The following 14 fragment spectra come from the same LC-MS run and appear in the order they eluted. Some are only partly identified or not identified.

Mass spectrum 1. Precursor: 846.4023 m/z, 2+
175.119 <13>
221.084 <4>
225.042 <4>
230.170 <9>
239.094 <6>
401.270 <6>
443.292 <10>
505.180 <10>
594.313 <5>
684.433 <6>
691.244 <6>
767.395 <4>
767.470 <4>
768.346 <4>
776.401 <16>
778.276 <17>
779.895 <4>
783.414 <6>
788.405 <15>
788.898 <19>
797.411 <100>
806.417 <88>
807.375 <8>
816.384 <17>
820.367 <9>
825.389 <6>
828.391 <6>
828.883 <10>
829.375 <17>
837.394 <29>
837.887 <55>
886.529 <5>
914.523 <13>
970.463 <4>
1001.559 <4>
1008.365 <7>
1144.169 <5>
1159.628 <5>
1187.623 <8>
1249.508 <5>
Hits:
1) (tmt)-GRLQTESGEY(ph)SR (prob. 99%)
Modified residues: a TMT 6/10/11-plex tag on the N-terminus and phosphorylation on Y10 | Monoisotopic mass: 1690.7879 Da | Error: +1.3 ppm | Protein match: Myosin-1 (Myh1, Q5SX40) | Order not shown by the fragments: G1-R2, L3-Q4, T5-E6, G8-E9, Y10-S11
Matched peaks:
m/z 175.119: y1+
m/z 505.180: y3+
m/z 691.244: y5+
m/z 778.276: y6+
m/z 1008.365: y8+
m/z 1249.508: y10+
m/z 443.292: b2+
m/z 684.433: b4+
m/z 914.523: b6+
m/z 1001.559: b7+
m/z 1187.623: b9+
m/z 594.313: b9++
m/z 767.470: b5-H2O+
m/z 886.529: a6+
m/z 1159.628: a9+
m/z 797.411: prec-H3PO4++
m/z 837.394: prec-H2O++
m/z 837.887: prec-NH3++
m/z 230.170: tag ion

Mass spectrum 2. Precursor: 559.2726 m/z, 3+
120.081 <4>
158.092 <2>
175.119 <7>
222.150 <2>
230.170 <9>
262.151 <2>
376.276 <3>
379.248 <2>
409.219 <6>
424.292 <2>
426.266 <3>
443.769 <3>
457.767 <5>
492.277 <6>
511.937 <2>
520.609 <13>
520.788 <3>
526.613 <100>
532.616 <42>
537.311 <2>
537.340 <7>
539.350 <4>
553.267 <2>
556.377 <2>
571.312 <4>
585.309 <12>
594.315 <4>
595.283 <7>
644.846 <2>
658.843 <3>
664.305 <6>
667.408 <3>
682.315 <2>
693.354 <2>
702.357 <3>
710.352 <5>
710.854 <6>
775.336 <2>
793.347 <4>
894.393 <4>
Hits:
1) (tmt)-GRLQTES(ph)GEFSR (prob. 90%)
2) (tmt)-GRLQT(ph)ESGEFSR (prob. 5%)
Modified residues: a TMT 6/10/11-plex tag on the N-terminus and phosphorylation on S7 | Monoisotopic mass: 1674.7930 Da | Error: +1.8 ppm | Protein match: Myosin-2 (Myh2, G3UW82) | Order not shown by the fragments: G1-R2, Q4-E6, G8-E9
Matched peaks under the best match:
m/z 175.119: y1+
m/z 262.151: y2+
m/z 409.219: y3+
m/z 595.283: y5+
m/z 222.150: b2++
m/z 556.377: b3+
m/z 457.767: b6++
m/z 158.092: y1-NH3+
m/z 664.305: y6-H3PO4+
m/z 793.347: y7-H3PO4+
m/z 894.393: y8-H3PO4+
m/z 426.266: b2-NH3+
m/z 539.350: b3-NH3+
m/z 667.408: b4-NH3+
m/z 492.277: b7-H3PO4++
m/z 520.788: b8-H3PO4++
m/z 585.309: b9-H3PO4++
m/z 658.843: b10-H3PO4++
m/z 702.357: b11-H3PO4++
m/z 526.613: prec-H3PO4+++
m/z 553.267: prec-H2O+++
m/z 120.081: imm(F)
m/z 230.170: tag ion

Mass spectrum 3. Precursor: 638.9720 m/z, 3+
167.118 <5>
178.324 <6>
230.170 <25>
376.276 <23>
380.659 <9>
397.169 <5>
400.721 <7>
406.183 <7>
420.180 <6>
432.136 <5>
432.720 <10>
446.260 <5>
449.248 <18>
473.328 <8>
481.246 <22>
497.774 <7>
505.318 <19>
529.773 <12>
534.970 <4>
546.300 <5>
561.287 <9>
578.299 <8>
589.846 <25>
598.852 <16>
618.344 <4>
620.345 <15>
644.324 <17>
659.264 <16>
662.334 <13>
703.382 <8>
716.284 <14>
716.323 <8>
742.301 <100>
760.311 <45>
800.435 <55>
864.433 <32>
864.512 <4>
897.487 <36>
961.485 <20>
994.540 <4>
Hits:
1) (tmt)-S(ph)FDTPPPPM(ox)DEK(tmt) (prob. 99%)
Modified residues: a TMT 6/10/11-plex tag on the N-terminus, phosphorylation on S1, oxidation on M9 and a TMT 6/10/11-plex tag on K12 | Monoisotopic mass: 1913.8888 Da | Error: +2.8 ppm | Protein match: Phosphoglycerate mutase 2 (Pgam2, O70250) | Order not shown by the fragments: F2-D3, P8-M9
Matched peaks:
m/z 376.276: y1+
m/z 505.318: y2+
m/z 620.345: y3+
m/z 864.433: y5+
m/z 432.720: y5++
m/z 961.485: y6+
m/z 481.246: y6++
m/z 529.773: y7++
m/z 578.299: y8++
m/z 397.169: b1+
m/z 659.264: b3+
m/z 760.311: b4+
m/z 703.382: y4-CH4SO+
m/z 800.435: y5-CH4SO+
m/z 400.721: y5-CH4SO++
m/z 897.487: y6-CH4SO+
m/z 449.248: y6-CH4SO++
m/z 994.540: y7-CH4SO+
m/z 497.774: y7-CH4SO++
m/z 546.300: y8-CH4SO++
m/z 446.260: b2-H3PO4+
m/z 561.287: b3-H3PO4+
m/z 662.334: b4-H3PO4+
m/z 742.301: b4-H2O+
m/z 230.170: tag ion

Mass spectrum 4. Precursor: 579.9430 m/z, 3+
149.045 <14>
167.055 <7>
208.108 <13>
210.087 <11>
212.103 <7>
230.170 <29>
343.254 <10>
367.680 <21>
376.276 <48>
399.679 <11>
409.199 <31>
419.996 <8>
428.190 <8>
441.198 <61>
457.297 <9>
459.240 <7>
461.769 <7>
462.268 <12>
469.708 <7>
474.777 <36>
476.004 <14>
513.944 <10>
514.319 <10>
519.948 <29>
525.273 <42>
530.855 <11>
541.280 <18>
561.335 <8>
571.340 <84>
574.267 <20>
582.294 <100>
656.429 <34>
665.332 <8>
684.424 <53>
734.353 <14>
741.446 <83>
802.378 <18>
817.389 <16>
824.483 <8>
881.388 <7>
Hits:
1) (tmt)-LNGGLGTS(ph)M(ox)GC(mmts)K(tmt) (prob. 90%)
2) (tmt)-LNGGLGT(ph)SM(ox)GC(mmts)K(tmt) (prob. 5%)
Modified residues: a TMT 6/10/11-plex tag on the N-terminus, phosphorylation on S8, oxidation on M9, methylthio (MMTS) blocking on C11 and a TMT 6/10/11-plex tag on K12 | Monoisotopic mass: 1736.8066 Da | Error: +0.3 ppm | Protein match: UTP--glucose-1-phosphate uridylyltransferase (Ugp2, Q91ZJ5) | Order not shown by the fragments: T7-M9
Matched peaks under the best match:
m/z 376.276: y1+
m/z 525.273: y2+
m/z 582.294: y3+
m/z 343.254: b1+
m/z 457.297: b2+
m/z 514.319: b3+
m/z 571.340: b4+
m/z 684.424: b5+
m/z 741.446: b6+
m/z 665.332: y4-CH4SO+
m/z 399.679: y5-H3PO4++
m/z 824.483: b7-H2O+
m/z 656.429: a5+
m/z 574.267: prec-NH3+++
m/z 230.170: tag ion
Probably co-isolated: (tmt)-GGDDLDPNYVLSSR [z=3] - b3+ 459.240, y4+ 462.268, y5+ 561.335, b6+ 802.378

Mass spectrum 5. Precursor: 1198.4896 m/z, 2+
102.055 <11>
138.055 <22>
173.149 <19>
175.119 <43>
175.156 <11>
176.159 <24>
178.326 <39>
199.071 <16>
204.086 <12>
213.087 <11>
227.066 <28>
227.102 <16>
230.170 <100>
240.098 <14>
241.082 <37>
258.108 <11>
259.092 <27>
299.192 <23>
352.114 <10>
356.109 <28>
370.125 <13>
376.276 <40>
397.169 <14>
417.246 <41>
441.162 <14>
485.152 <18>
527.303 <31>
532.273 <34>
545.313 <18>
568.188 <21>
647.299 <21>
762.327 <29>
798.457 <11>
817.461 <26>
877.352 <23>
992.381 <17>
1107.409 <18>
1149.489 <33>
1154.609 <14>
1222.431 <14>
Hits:
1) (tmt)-S(ph)LDGTLYDDDDDDDDIER (prob. 85%)
2) something unlisted (prob. 15%)
Modified residues: a TMT 6/10/11-plex tag on the N-terminus and phosphorylation on S1 | Monoisotopic mass: 2394.9427 Da | Error: +9.2 ppm | Order not shown by the fragments: L2-D8, I16-E17
Matched peaks:
m/z 175.119: y1+
m/z 417.246: y3+
m/z 532.273: y4+
m/z 647.299: y5+
m/z 762.327: y6+
m/z 877.352: y7+
m/z 992.381: y8+
m/z 1107.409: y9+
m/z 1222.431: y10+
m/z 397.169: b1+
m/z 527.303: b3-H3PO4+
m/z 798.457: b6-H3PO4+
m/z 1149.489: prec-H3PO4++
m/z 102.055: imm(E)
m/z 230.170: tag ion

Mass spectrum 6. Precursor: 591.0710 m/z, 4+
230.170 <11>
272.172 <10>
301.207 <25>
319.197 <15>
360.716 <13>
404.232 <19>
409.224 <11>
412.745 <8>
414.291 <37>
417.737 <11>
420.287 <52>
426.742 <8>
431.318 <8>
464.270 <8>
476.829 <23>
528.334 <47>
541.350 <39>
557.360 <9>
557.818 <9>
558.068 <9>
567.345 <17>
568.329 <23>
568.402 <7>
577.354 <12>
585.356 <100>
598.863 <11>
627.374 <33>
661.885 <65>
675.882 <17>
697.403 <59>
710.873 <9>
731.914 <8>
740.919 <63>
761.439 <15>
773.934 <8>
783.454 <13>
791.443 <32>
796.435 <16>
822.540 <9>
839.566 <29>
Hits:
1) (tmt)-AINGPTSAS(ph)GDEIPK(tmt)LPR (prob. 98%)
Modified residues: a TMT 6/10/11-plex tag on the N-terminus, phosphorylation on S9 and a TMT 6/10/11-plex tag on K15 | Monoisotopic mass: 2360.2507 Da | Error: +1.8 ppm | Protein match: RNA-binding protein FXR1 (Fxr1, Q61584) | Order not shown by the fragments: P5-T6, S7-A8, P14-L16, P17-R18
Matched peaks:
m/z 272.172: y2+
m/z 839.566: y5+
m/z 420.287: y5++
m/z 476.829: y6++
m/z 541.350: y7++
m/z 598.863: y8++
m/z 627.374: y9++
m/z 710.873: y10++
m/z 301.207: b1+
m/z 414.291: b2+
m/z 528.334: b3+
m/z 585.356: b4+
m/z 783.454: b6+
m/z 822.540: y5-NH3+
m/z 661.885: y10-H3PO4++
m/z 697.403: y11-H3PO4++
m/z 740.919: y12-H3PO4++
m/z 791.443: y13-H3PO4++
m/z 567.345: b4-H2O+
m/z 568.329: b4-NH3+
m/z 557.360: a4+
m/z 568.402: int. IPK(tmt)
m/z 230.170: tag ion

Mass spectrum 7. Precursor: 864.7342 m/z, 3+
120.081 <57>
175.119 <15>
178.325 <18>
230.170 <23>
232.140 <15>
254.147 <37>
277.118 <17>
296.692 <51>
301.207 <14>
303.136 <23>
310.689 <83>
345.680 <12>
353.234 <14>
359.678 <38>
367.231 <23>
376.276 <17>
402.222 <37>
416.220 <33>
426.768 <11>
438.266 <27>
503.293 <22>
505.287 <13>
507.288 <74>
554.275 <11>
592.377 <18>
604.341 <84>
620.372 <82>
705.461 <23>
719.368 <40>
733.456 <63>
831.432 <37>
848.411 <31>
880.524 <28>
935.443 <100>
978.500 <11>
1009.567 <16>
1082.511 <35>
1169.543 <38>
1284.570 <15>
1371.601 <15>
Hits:
1) (tmt)-AHS(ph)LLFENSDSFSEDTGTLGR (prob. 99%)
Modified residues: a TMT 6/10/11-plex tag on the N-terminus and phosphorylation on S3 | Monoisotopic mass: 2591.1744 Da | Error: +2.5 ppm | Protein match: Phosphatase and actin regulator 4 (Phactr4, Q501J7) | Order not shown by the fragments: G17-L19
Matched peaks:
m/z 175.119: y1+
m/z 232.140: y2+
m/z 503.293: y5+
m/z 604.341: y6+
m/z 719.368: y7+
m/z 848.411: y8+
m/z 935.443: y9+
m/z 1082.511: y10+
m/z 1169.543: y11+
m/z 1284.570: y12+
m/z 1371.601: y13+
m/z 301.207: b1+
m/z 438.266: b2+
m/z 303.136: b3++
m/z 359.678: b4++
m/z 831.432: b5+
m/z 416.220: b5++
m/z 978.500: b6+
m/z 554.275: b7++
m/z 507.288: b3-H3PO4+
m/z 254.147: b3-H3PO4++
m/z 620.372: b4-H3PO4+
m/z 310.689: b4-H3PO4++
m/z 733.456: b5-H3PO4+
m/z 367.231: b5-H3PO4++
m/z 880.524: b6-H3PO4+
m/z 1009.567: b7-H3PO4+
m/z 505.287: b7-H3PO4++
m/z 277.118: int. FE
m/z 120.081: imm(F)
m/z 230.170: tag ion

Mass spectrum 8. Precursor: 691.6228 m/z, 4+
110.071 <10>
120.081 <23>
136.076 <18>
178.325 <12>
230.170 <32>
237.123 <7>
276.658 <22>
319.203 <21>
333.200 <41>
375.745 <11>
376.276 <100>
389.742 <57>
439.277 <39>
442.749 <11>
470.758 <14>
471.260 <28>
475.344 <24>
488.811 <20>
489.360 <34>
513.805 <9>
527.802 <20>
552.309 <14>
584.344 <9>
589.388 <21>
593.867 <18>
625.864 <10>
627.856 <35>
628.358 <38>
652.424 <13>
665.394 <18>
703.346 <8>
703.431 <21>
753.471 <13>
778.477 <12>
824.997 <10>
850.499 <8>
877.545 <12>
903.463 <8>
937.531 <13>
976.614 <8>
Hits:
1) (tmt)-GAHGIIVVYDVTDQESFNNVK(tmt) (prob. 99%)
Modified residues: a TMT 6/10/11-plex tag on the N-terminus and a TMT 6/10/11-plex tag on K21 | Monoisotopic mass: 2762.4645 Da | Error: -0.9 ppm | Protein match: Ras-related protein Rab-1A (Rab1a, P62821) | Order not shown by the fragments: G1-G4, Y9-D10, V11-E15
Matched peaks:
m/z 376.276: y1+
m/z 475.344: y2+
m/z 589.388: y3+
m/z 703.431: y4+
m/z 850.499: y5+
m/z 937.531: y6+
m/z 552.309: b4+
m/z 276.658: b4++
m/z 665.394: b5+
m/z 333.200: b5++
m/z 778.477: b6+
m/z 389.742: b6++
m/z 877.545: b7+
m/z 439.277: b7++
m/z 976.614: b8+
m/z 488.811: b8++
m/z 627.856: b10++
m/z 110.071: imm(H)
m/z 120.081: imm(F)
m/z 136.076: imm(Y)
m/z 230.170: tag ion
m/z 628.358: b10++ M+1

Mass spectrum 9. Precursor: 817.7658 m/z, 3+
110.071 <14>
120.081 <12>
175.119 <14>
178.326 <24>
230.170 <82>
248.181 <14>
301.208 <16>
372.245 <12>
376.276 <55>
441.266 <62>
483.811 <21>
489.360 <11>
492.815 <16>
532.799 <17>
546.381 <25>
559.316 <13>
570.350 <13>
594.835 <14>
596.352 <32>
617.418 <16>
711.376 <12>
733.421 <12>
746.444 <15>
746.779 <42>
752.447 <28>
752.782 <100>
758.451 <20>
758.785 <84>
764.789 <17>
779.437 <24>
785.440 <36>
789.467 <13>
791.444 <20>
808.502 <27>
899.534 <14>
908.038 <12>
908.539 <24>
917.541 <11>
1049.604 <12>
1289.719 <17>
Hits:
1) (tmt)-AAS(ph)PAK(tmt)PSS(ph)LDLVPNLPR (prob. 60%)
2) (tmt)-AAS(ph)PAK(tmt)PS(ph)SLDLVPNLPR (prob. 25%)
Protein match: Synaptopodin (Synpo, Q8CC35)
Matched peaks under the best match:
m/z 175.119: y1+
m/z 596.352: y5+
m/z 808.502: y7+
m/z 301.208: b1+
m/z 372.245: b2+
m/z 532.799: b6++
m/z 1289.719: y12-H3PO4+
m/z 908.038: y15-H3PO4++
m/z 441.266: b3-H3PO4+
m/z 483.811: b6-H3PO4++
m/z 230.170: tag ion
m/z 908.539: y15-H3PO4++ M+1

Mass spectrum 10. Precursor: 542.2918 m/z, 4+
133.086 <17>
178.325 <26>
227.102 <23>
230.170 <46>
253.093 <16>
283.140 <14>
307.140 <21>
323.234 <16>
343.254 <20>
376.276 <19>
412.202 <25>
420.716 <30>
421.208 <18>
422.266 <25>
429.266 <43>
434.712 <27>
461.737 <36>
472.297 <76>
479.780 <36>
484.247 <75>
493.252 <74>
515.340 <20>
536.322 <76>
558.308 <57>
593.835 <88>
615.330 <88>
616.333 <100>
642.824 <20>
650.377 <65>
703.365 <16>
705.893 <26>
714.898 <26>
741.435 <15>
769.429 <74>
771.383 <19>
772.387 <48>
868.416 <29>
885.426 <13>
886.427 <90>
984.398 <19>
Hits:
1) (tmt)-LEAPELDLDS(ph)ELRK(tmt) (prob. 99%)
Modified residues: a TMT 6/10/11-plex tag on the N-terminus, phosphorylation on S10 and a TMT 6/10/11-plex tag on K14 | Monoisotopic mass: 2165.1387 Da | Error: -0.3 ppm | Protein match: Titin (Ttn, A2ASS6) | Order not shown by the fragments: A3-E5, D7-E11, L12-R13
Matched peaks:
m/z 376.276: y1+
m/z 323.234: y3++
m/z 642.824: y8++
m/z 343.254: b1+
m/z 472.297: b2+
m/z 769.429: b5+
m/z 422.266: y5-H3PO4++
m/z 479.780: y6-H3PO4++
m/z 536.322: y7-H3PO4++
m/z 593.835: y8-H3PO4++
m/z 650.377: y9-H3PO4++
m/z 714.898: y10-H3PO4++
m/z 515.340: a3+
m/z 741.435: a5+
m/z 230.170: tag ion

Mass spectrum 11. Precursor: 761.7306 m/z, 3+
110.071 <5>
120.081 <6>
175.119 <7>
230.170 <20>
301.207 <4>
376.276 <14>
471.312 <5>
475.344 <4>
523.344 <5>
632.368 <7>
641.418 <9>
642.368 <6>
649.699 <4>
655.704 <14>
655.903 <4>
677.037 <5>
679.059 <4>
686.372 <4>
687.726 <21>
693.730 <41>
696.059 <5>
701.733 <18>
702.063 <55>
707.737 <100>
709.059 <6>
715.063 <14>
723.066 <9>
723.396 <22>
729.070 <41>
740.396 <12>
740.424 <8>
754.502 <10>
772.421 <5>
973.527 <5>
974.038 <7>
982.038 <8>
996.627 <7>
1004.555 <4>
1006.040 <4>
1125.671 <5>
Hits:
1) (tmt)-AGLLGLLEEM(ox)RDERLS(ph)R (prob. 99%)
Modified residues: a TMT 6/10/11-plex tag on the N-terminus, oxidation on M10 and phosphorylation on S16 | Monoisotopic mass: 2282.1657 Da | Error: +1.9 ppm | Order not shown by the fragments: G2-L3, L4-G5, L7-E8, M10-D12, E13-S16
Matched peaks:
m/z 175.119: y1+
m/z 301.207: b1+
m/z 471.312: b3+
m/z 641.418: b5+
m/z 754.502: b6+
m/z 996.627: b8+
m/z 1125.671: b9+
m/z 772.421: b12++
m/z 642.368: y5-H3PO4+
m/z 1006.040: b16-H3PO4++
m/z 729.070: prec-H3PO4+++
m/z 740.396: prec-CH4SO+++
m/z 230.170: tag ion

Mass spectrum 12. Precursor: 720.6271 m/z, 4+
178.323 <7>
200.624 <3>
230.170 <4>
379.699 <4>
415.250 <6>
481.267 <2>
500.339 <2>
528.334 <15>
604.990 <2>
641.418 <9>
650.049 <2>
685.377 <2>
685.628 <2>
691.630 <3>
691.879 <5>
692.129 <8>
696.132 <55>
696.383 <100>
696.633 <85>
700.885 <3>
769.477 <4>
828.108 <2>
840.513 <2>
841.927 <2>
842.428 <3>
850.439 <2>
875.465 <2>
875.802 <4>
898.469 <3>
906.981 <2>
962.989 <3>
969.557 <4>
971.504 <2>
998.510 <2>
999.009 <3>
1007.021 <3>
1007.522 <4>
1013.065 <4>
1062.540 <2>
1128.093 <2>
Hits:
1) (tmt)-ANLLQAEIEELRATLEQTERS(ph)R (prob. 70%)
2) (tmt)-ANLLQAEIEELRATLEQT(ph)ERSR (prob. 15%)
Matched peaks under the best match:
m/z 415.250: b2+
m/z 528.334: b3+
m/z 641.418: b4+
m/z 769.477: b5+
m/z 840.513: b6+
m/z 969.557: b7+
m/z 200.624: y3-H3PO4++
m/z 379.699: y6-H3PO4++
m/z 850.439: y14-H3PO4++
m/z 906.981: y15-H3PO4++
m/z 971.504: y16-H3PO4++
m/z 1007.021: y17-H3PO4++
m/z 500.339: a3+
m/z 696.132: prec-H3PO4++++
m/z 230.170: tag ion
m/z 696.383: prec-H3PO4++++ M+1
m/z 696.633: prec-H3PO4++++ M+2
m/z 1007.522: y17-H3PO4++ M+1

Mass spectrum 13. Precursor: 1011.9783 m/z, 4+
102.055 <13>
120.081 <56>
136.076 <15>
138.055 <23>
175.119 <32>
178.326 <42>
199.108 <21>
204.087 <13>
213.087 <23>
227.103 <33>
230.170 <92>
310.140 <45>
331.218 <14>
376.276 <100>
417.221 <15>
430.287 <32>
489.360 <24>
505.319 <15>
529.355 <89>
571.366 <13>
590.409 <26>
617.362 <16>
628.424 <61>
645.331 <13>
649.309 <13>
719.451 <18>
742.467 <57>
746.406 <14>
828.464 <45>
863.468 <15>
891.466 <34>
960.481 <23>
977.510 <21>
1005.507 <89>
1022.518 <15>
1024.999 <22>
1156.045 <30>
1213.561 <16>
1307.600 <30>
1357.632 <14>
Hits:
1) (tmt)-TVVVNC(mmts)NPETVSTDFDEC(mmts)DK(tmt)LYFEELSLER (prob. 99%)
Modified residues: a TMT 6/10/11-plex tag on the N-terminus, methylthio (MMTS) blocking on C6, methylthio (MMTS) blocking on C18 and a TMT 6/10/11-plex tag on K20 | Monoisotopic mass: 4043.8918 Da | Error: -1.9 ppm | Protein match: Carbamoyl-phosphate synthase [ammonia], mitochondrial (Cps1, Q8C196) | Order not shown by the fragments: P8-V11, S12-T13, F15-D16, C18-D19, K20-Y22, F23-E24, L26-E29
Matched peaks:
m/z 175.119: y1+
m/z 617.362: y5+
m/z 746.406: y6+
m/z 1022.518: y8+
m/z 828.464: y11++
m/z 960.481: y13++
m/z 1024.999: y14++
m/z 1156.045: y16++
m/z 1213.561: y17++
m/z 1307.600: y19++
m/z 331.218: b1+
m/z 430.287: b2+
m/z 529.355: b3+
m/z 628.424: b4+
m/z 742.467: b5+
m/z 891.466: b6+
m/z 1005.507: b7+
m/z 863.468: a6+
m/z 977.510: a7+
m/z 199.108: int. PE-CO
m/z 227.103: int. PE
m/z 102.055: imm(E)
m/z 120.081: imm(F)
m/z 136.076: imm(Y)
m/z 230.170: tag ion

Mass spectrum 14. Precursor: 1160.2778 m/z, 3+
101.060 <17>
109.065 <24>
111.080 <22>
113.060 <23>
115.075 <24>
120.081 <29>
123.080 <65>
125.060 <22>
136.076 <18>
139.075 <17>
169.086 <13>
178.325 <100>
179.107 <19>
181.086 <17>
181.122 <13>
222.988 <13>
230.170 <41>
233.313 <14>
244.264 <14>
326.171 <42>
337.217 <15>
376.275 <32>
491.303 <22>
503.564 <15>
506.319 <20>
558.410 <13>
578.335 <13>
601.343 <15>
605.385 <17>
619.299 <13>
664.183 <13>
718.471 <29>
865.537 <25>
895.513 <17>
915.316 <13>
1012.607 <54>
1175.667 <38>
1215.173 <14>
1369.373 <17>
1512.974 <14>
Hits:
1) (tmt)-YLVLFFYPLDFTFVC(mmts)PTEIVAFSDK(tmt) (prob. 90%)
Modified residues: a TMT 6/10/11-plex tag on the N-terminus, methylthio (MMTS) blocking on C15 and a TMT 6/10/11-plex tag on K25 | Monoisotopic mass: 3477.8050 Da | Error: +1.9 ppm | Order not shown by the fragments: Y1-L2, P8-I19, V20-F22
Matched peaks:
m/z 376.275: y1+
m/z 491.303: y2+
m/z 578.335: y3+
m/z 895.513: y6+
m/z 506.319: b2+
m/z 605.385: b3+
m/z 718.471: b4+
m/z 865.537: b5+
m/z 1012.607: b6+
m/z 1175.667: b7+
m/z 326.171: int. PLD
m/z 120.081: imm(F)
m/z 136.076: imm(Y)
m/z 230.170: tag ion

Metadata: The sample originates from Mus musculus. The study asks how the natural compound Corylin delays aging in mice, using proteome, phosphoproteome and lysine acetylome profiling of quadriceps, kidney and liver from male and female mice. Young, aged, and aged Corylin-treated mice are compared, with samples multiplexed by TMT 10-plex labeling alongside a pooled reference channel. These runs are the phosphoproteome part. Sample details: strain: C57BL/6J; material: quadriceps muscle; extract: TiO2 phosphopeptide enrichment (acetyl-lysine flow-through); sex: male; mixed groups: young, aged, aged + Corylin, pooled reference. The peptides result from digestion with trypsin. Measurements were performed with Orbitrap Fusion Lumos as the instrument.